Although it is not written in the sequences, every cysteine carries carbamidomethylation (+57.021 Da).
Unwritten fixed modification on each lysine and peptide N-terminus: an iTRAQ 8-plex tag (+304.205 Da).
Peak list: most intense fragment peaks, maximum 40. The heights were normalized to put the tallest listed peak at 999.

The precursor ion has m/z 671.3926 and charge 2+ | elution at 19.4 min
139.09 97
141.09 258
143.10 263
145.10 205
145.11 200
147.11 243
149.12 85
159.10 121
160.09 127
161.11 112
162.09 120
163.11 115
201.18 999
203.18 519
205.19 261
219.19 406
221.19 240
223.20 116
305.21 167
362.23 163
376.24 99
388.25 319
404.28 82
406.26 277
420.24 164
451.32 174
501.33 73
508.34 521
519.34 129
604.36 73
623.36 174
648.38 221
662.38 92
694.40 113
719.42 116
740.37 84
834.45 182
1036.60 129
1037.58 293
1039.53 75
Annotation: 451.32 (y1 +K), 508.34 (y2 +G), 623.36 (y3 +N(deam)), 694.40 (y4 +A), 406.26 (b1 +T), 519.34 (b2 +I), 648.38 (b3 +E), 719.42 (b4 +A), 834.45 (b5 +N(deam)), 501.33 (b2-18), 662.38 (prec-18^2+), 305.21 (whole tag)
Suggested sequence: TIEAN(deam)GK
Estimated probability: 99%
Competing matches: none in contention
Modified residues: deamidation on N5 | Chemical formula: C44[13C]14H100N14[15N]2O19 | Mass error: -4.1 ppm | Share of listed intensity explained: 27% | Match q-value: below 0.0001 | Protein's organism: Homo sapiens | Measured neutral mass: 1340.771 Da

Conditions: Species of origin: Homo sapiens. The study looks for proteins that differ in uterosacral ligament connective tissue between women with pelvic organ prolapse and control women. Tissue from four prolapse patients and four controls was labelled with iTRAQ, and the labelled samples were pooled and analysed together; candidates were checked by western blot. The sample: material: uterosacral ligament connective tissue. The sample was digested using trypsin. Analysis was carried out on Q Exactive.